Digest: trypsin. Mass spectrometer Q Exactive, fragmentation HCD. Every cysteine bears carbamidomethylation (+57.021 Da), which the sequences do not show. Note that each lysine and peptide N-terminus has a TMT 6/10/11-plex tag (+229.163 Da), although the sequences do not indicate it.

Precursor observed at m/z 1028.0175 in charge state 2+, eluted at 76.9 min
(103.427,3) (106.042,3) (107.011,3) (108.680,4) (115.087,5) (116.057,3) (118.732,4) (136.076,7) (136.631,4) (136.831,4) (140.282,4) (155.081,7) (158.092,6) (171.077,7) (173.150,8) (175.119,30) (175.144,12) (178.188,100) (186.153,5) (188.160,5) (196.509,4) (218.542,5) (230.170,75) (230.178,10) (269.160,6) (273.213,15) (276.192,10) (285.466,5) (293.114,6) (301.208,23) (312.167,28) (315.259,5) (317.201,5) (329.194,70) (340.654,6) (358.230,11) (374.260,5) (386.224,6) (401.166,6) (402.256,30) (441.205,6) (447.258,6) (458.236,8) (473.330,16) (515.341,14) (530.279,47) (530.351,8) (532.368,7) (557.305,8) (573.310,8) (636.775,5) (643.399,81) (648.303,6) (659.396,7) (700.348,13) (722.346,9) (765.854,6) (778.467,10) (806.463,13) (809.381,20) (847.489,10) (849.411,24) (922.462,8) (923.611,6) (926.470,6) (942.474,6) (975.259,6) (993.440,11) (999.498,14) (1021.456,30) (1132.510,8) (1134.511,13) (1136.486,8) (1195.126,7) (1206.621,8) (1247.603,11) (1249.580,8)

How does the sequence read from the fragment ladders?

Precursor (2+) at m/z 1028.0175: neutral mass 2054.020 Da.

y series, C-terminal end first, starting from the mass of water plus a proton (19.018):
y1 175.119: +156.101 = R
y3 329.194: +154.075 = tentatively G + P, order unknown
y4 458.236: +129.042 = E
y5 557.305: +99.069 = V
y7 849.411: +292.106 = tentatively E + Y, order unknown
y9 1021.456: +172.045 = tentatively D + G, order unknown
y10 1136.486: +115.030 = maybe D
y11 1249.580: +113.094 = L/I
Interval from the last y ion to the full peptide (MH+): 805.45 = an open gap

b-ion series, N-terminus onward, starting at 1.007 (a proton):
b1 301.208: +300.201 = A with the terminal +229.16
b2 402.256: +101.048 = T
b3 515.341: +113.085 = L/I
b4 643.399: +128.058 = Q
b5 806.463: +163.064 = Y
b ion 1206.621: +400.158 = an open gap

The steps fix ATLQYL{115.030}{172.045}{292.106}VE{154.075}R, where a mass stands for residues that they leave open. Each L may be isoleucine.

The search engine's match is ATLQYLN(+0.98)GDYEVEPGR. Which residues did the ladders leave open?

115.030 Da is N(+0.98), whose residues add up to 115.027.
172.045 Da is GD, whose residues add up to 172.048.
292.106 Da is YE, whose residues add up to 292.106.
154.075 Da is PG, whose residues add up to 154.074.
Calculated mass 2054.016 Da; observed 2054.020 Da.

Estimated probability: 0.99
Annotation: imm. Y at 136.076 | internal PG at 155.081 | y1-NH3 at 158.092 | y1 at 175.119 | whole tag at 230.170 | a1 at 273.213 | internal YE at 293.114 | b1 at 301.208 | y3-NH3 at 312.167 | y3 at 329.194 | a2 at 374.260 | internal LN(+0.98)GD at 401.166 | b2 at 402.256 | y4-NH3 at 441.205 | y4 at 458.236 | b3 at 515.341 | y5 at 557.305 | b4 at 643.399 | a5 at 778.467 | b5 at 806.463 | y7 at 849.411 | y9 at 1021.456 | y10 at 1136.486 | b9 at 1206.621 | y11 at 1249.580